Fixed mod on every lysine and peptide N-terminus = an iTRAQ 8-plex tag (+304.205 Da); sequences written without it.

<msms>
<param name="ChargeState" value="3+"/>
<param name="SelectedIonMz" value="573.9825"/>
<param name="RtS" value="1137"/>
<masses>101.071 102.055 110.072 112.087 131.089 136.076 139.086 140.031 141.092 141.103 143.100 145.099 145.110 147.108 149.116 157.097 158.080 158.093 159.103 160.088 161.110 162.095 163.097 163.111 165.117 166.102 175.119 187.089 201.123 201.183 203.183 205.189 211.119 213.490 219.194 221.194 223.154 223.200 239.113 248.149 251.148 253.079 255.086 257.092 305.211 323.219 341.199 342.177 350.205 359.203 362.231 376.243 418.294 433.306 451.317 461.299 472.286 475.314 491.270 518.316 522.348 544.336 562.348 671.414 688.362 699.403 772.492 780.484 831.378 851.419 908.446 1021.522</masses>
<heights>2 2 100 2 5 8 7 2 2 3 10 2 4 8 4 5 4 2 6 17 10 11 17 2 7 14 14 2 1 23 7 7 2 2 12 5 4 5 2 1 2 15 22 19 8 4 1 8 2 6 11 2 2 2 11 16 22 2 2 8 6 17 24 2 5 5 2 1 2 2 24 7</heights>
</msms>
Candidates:
  GVTHIGYTDLPSR | high
Mods: only the fixed ones; Protein: NAD(P) transhydrogenase, mitochondrial (A0A3Q1H1D4); Protein's organism: Acanthochromis polyacanthus
Fragment assignments:
* 110.07 = H immonium
* 112.09 = R-NH3 immonium
* 136.08 = Y immonium
* 158.09 = y1-NH3
* 175.12 = y1
* 201.12 = internal-VT
* 211.12 = internal-TH-CO
* 223.15 = internal-HI-CO
* 239.11 = internal-TH
* 251.15 = internal-HI
* 305.21 = tag ion
* 341.20 = b4-H2O^2
* 342.18 = y3-NH3
* 350.21 = b4^2
* 359.20 = y3
* 362.23 = b1
* 433.31 = a2
* 461.30 = b2
* 472.29 = y4
* 544.34 = b3-H2O
* 562.35 = b3
* 671.41 = a4
* 688.36 = y6
* 699.40 = b4
* 851.42 = y7
* 908.45 = y8
* 1021.52 = y9

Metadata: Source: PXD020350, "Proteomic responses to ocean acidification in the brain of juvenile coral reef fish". The analysed material came from Acanthochromis polyacanthus. The sample: material: whole brain; time: juvenile, 5 weeks old; extract: protein, tryptic peptides, SCX fractionated; mixed channels: control and elevated CO2 (short-term, long-term, inter-generational) for sensitive and tolerant parental phenotypes. Protease used: trypsin. Analysis was carried out on Q Exactive HF.